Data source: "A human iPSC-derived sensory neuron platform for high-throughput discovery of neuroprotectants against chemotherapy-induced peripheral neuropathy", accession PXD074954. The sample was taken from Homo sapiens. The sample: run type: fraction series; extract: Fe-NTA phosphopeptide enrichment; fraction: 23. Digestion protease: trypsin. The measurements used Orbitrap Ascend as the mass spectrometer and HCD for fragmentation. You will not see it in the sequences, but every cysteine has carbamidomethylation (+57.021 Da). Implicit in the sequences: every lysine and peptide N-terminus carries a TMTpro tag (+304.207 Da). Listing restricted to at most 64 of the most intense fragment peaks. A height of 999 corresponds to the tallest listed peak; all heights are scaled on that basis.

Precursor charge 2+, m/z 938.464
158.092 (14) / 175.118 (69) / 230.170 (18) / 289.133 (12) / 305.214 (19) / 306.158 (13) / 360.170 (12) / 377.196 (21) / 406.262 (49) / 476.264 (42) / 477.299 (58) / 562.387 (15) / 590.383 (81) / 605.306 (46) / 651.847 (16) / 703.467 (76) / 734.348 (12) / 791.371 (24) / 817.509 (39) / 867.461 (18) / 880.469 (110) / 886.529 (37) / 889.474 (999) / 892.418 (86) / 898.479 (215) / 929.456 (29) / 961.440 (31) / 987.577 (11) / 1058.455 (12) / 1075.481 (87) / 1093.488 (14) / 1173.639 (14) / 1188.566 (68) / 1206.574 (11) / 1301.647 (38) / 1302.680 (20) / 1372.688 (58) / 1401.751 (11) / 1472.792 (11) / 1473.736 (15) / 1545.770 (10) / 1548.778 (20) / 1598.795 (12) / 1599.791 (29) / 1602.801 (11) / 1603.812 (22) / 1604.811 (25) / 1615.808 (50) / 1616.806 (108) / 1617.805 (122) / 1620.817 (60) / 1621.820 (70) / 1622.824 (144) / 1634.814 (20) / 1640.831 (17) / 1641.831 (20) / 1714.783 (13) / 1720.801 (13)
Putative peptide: TALINS[+79.9663]TGEEVAMR
Estimated probability: 98%
Modified residues: phosphorylation on S6 | Elemental formula: C69[13C]7H132N19[15N]2O29PS | Monoisotopic mass: 1874.9134 Da | Cleavages seen: 13 of 13 | Measured neutral mass: 1874.913 Da | Stretches of unproven order: none
Identified fragments:
158.092 (14) = y1-NH3 / 175.118 (69) = y1 / 230.170 (18) = ? / 289.133 (12) = y2-NH3 / 305.214 (19) = intact tag / 306.158 (13) = y2 / 360.170 (12) = y3-NH3 / 377.196 (21) = y3 / 406.262 (49) = b1 / 476.264 (42) = y4 / 477.299 (58) = b2 / 562.387 (15) = a3 / 590.383 (81) = b3 / 605.306 (46) = y5 / 651.847 (16) = ? / 703.467 (76) = b4 / 734.348 (12) = y6 / 791.371 (24) = y7 / 817.509 (39) = b5 / 867.461 (18) = ? / 880.469 (110) = ? / 886.529 (37) = b6-H3PO4 / 889.474 (999) = parent-H3PO4²⁺ / 892.418 (86) = y8 / 898.479 (215) = ? / 929.456 (29) = parent-H2O²⁺ / 961.440 (31) = y9-H3PO4 / 987.577 (11) = b7-H3PO4 / 1058.455 (12) = ? / 1075.481 (87) = y10-H3PO4 / 1093.488 (14) = ? / 1173.639 (14) = b9-H3PO4 / 1188.566 (68) = y11-H3PO4 / 1206.574 (11) = ? / 1301.647 (38) = y12-H3PO4 / 1302.680 (20) = b10-H3PO4 / 1372.688 (58) = y13-H3PO4 / 1401.751 (11) = b11-H3PO4 / 1472.792 (11) = b12-H3PO4 / 1473.736 (15) = ? / 1545.770 (10) = ? / 1548.778 (20) = ? / 1598.795 (12) = ? / 1599.791 (29) = ? / 1602.801 (11) = ? / 1603.812 (22) = ? / 1604.811 (25) = ? / 1615.808 (50) = ? / 1616.806 (108) = ? / 1617.805 (122) = ? / 1620.817 (60) = ? / 1621.820 (70) = ? / 1622.824 (144) = ? / 1634.814 (20) = ? / 1640.831 (17) = ? / 1641.831 (20) = ? / 1714.783 (13) = ? / 1720.801 (13) = ?